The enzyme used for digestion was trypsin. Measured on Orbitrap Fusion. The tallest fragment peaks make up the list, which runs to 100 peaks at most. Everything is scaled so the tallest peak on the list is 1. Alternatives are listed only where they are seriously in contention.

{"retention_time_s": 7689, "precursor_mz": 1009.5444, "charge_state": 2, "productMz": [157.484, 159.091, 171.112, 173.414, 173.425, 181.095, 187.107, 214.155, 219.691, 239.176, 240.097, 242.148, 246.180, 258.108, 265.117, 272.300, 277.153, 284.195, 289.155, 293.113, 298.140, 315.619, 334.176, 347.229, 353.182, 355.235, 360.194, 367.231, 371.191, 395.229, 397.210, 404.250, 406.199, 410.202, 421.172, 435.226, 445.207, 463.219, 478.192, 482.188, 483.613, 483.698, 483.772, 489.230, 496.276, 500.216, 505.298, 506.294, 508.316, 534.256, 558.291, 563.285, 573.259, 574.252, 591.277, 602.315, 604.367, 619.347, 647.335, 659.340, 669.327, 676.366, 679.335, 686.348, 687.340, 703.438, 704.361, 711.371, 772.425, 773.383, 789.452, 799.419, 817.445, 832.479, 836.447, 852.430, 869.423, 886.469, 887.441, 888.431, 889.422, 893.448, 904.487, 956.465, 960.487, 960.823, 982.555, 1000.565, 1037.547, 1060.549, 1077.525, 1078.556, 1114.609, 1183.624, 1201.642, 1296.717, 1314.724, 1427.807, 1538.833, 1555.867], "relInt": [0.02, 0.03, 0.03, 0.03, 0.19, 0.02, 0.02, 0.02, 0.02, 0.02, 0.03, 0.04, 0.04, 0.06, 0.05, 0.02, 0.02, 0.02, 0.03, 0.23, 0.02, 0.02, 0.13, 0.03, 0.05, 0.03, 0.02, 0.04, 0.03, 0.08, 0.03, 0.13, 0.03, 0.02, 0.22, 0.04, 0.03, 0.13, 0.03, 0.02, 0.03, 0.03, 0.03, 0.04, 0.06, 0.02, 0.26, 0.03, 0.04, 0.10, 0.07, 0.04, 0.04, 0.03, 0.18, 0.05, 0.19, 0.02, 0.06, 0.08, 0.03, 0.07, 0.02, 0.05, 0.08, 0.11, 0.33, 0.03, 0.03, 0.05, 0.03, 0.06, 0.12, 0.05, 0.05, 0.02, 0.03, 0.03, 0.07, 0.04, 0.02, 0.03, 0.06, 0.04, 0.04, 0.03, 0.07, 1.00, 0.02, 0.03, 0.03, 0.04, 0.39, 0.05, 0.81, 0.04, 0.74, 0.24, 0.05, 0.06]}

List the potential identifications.
GIYEQILSNPAEVVTGTVK [99%]

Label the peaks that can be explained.
1000.565: y10
1201.642: y12
1314.724: y13
1114.609: y11
704.361: b6
505.298: y5
1427.807: y14
293.113: int. YE
421.172: int. YEQ
604.367: y6
591.277: b5
334.176: b3
463.219: b4
404.250: y4
817.445: b7
703.438: y7
534.256: int. IYEQ
687.340: b6-NH3
676.366: a6
982.555: y10-H2O
258.108: int. EQ
1555.867: y15
496.276: int. PAEVV
265.117: int. YE-CO
1538.833: y15-NH3
1183.624: y12-H2O
832.479: y8
686.348: b6-H2O
353.182: int. EQI-H2O
1296.717: y13-H2O
246.180: y2
242.148: int. QI
563.285: a5
435.226: a4
171.112: b2
445.207: b4-H2O
240.097: int. EQ-H2O
371.191: int. EQI
397.210: int. PAEV
886.469: b8-H2O
347.229: y3
789.452: a7
355.235: int. QIL
574.252: b5-NH3
406.199: int. IYE
298.140: int. PAE
214.155: int. QI-CO
277.153: int. IY

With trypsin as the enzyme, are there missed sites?
No, none.